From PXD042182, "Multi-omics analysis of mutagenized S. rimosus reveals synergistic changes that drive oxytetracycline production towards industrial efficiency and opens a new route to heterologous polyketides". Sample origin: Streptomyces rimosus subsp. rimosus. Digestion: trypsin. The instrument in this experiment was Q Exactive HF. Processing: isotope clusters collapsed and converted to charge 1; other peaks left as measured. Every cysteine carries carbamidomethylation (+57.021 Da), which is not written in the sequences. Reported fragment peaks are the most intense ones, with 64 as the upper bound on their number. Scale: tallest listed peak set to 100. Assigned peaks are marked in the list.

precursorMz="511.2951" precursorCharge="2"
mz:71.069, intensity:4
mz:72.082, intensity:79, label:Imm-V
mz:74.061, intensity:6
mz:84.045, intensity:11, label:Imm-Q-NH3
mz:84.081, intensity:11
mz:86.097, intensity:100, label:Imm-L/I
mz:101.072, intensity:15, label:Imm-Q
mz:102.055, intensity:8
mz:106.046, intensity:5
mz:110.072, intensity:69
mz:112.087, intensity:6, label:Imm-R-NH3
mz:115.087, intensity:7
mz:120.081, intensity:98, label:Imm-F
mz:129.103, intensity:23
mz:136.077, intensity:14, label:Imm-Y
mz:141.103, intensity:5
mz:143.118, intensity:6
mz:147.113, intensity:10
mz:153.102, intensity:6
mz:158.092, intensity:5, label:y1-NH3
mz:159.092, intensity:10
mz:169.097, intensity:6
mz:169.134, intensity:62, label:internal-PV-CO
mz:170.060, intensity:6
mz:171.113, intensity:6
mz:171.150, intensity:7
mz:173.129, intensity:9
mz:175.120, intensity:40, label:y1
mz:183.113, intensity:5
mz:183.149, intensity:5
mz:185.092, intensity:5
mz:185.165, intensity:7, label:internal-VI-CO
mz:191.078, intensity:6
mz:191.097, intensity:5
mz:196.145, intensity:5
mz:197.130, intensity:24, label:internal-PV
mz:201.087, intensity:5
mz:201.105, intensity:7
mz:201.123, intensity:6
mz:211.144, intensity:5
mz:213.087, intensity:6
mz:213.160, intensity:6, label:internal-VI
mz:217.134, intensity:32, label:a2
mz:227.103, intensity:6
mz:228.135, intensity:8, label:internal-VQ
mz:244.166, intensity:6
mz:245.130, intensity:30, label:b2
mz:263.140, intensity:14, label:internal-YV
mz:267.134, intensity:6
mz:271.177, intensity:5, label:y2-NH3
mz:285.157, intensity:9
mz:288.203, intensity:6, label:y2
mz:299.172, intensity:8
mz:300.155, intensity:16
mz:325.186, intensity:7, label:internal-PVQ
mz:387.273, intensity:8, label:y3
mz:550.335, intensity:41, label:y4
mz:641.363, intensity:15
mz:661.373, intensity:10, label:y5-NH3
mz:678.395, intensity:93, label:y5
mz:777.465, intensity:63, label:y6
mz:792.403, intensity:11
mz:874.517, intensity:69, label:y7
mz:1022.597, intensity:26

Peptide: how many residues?
A total of 8 residues.

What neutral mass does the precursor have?
That works out to 1020.576 Da: (m/z − 1.00728) × 2.

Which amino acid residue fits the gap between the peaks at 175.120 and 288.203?
Measured gap 113.083 versus residue mass 113.084: a match to leucine or isoleucine (L/I).

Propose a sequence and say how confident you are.
FPVQYVIR
ID confidence: firm
Lower-ranked matches: none found

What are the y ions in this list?
y1, y2, y3, y4, y5, y6 and y7.

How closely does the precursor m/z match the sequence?
m/z (calc) = 511.2951; error = 0.0 ppm.

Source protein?
sulfate adenylyltransferase (cysNC, A0ABY3YWD7), residues 235 to 242.